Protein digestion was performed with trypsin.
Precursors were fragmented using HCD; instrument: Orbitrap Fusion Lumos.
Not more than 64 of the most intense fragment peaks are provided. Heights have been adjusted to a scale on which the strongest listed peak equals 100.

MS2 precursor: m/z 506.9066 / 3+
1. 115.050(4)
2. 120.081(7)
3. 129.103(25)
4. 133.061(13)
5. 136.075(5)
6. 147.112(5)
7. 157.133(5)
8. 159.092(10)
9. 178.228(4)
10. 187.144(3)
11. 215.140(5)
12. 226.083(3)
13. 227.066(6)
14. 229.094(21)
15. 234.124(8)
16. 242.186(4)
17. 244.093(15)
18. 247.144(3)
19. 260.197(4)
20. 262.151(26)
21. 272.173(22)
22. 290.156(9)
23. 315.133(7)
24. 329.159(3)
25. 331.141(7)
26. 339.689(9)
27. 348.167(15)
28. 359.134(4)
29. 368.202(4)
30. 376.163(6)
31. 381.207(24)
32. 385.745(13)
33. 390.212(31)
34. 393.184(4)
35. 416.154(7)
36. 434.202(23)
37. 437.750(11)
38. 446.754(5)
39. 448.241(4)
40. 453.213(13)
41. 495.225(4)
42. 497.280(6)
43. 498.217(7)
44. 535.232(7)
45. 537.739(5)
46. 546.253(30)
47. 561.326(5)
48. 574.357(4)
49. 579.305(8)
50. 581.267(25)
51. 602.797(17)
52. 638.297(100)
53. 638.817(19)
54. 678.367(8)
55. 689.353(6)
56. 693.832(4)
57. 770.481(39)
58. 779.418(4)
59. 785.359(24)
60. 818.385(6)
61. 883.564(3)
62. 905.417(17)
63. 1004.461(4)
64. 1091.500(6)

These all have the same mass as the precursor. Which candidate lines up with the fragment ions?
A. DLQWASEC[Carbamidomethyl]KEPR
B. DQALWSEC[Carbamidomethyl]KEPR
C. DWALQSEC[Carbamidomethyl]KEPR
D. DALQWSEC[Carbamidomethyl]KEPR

Option B.

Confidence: 99%
Peaks accounted for: 159.092 (W immonium), 226.083 (b2-H2O), 227.066 (b2-NH3), 244.093 (b2), 272.173 (y2), 315.133 (b3), 453.213 (y7^2), 537.739 (y8-NH3^2), 546.253 (y8^2), 602.797 (y9^2), 693.832 (y11-NH3^2), 818.385 (y6), 905.417 (y7), 1091.500 (y8)